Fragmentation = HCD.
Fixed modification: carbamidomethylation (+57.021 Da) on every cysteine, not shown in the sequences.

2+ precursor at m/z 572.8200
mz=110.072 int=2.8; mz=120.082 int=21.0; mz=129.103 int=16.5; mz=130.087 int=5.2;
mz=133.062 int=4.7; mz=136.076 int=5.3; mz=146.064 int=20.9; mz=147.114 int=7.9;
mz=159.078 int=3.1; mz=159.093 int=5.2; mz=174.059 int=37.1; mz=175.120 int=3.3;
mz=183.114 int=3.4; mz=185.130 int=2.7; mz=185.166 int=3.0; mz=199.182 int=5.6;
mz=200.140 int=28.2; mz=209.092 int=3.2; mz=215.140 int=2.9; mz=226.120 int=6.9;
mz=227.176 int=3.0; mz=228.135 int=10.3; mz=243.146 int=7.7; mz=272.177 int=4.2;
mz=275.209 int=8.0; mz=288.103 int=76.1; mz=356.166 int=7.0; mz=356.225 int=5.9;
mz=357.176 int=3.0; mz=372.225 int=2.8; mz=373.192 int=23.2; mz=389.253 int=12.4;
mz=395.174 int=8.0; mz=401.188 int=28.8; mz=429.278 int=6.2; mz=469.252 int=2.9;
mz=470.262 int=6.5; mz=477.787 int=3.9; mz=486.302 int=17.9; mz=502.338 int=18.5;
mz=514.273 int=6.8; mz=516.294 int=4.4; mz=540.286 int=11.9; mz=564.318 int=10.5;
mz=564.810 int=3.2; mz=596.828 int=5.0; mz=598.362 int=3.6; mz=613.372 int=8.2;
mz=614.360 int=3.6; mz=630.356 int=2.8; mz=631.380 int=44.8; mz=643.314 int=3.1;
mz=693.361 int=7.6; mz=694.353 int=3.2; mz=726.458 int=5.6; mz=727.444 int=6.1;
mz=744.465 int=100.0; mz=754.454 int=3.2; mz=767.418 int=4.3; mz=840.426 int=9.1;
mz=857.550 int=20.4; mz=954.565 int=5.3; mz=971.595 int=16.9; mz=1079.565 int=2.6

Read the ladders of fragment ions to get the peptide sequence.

Precursor record: m/z 572.8200 | charge 2+ | neutral mass 1143.625 Da.

y series, read from the C-terminus, beginning at water plus a proton (19.018):
y1 147.114: +128.096 = K
y2 275.209: +128.095 = K
y3 389.253: +114.044 = N
y4 502.338: +113.085 = L/I
y5 631.380: +129.042 = E
y6 744.465: +113.085 = L/I
y7 857.550: +113.085 = L/I
y8 971.595: +114.045 = N
Remaining mass between the last y ion and MH+: 173.04 = M with the terminal +42.01

Starting from a proton (1.007), the b series reads from the N-terminus:
b1 174.059: +173.052 = M with the terminal +42.01
b2 288.103: +114.044 = N
b3 401.188: +113.085 = L/I
b4 514.273: +113.085 = L/I
b5 643.314: +129.041 = E

The spectrum matches [Acetyl]-MNILEINKK, whose calculated mass is 1143.632 Da. Telling L from I takes more than these masses.

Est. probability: 0.90
Annotation:
y6	744.465
b2	288.103
y5	631.380
b1	174.059
b3	401.188
internal-NI-CO	200.140
a3	373.192
a1	146.064
y7	857.550
y4	502.338
y8^2+	486.302
y8	971.595
y1-H2O	129.103
y3	389.253
p-NH3^2+	564.318
internal-NI	228.135
y5-H2O	613.372
y2	275.209
y1	147.114
internal-NK	243.146
b4	514.273
internal-NILE	470.262
y7^2+	429.278
y6-NH3	727.444
internal-IL-CO	199.182
y6-H2O	726.458
y8-NH3	954.565
y1-NH3	130.087
y8-NH3^2+	477.787
y5-NH3	614.360
b5	643.314
internal-IL	227.176
internal-EIN	357.176
y3-NH3	372.225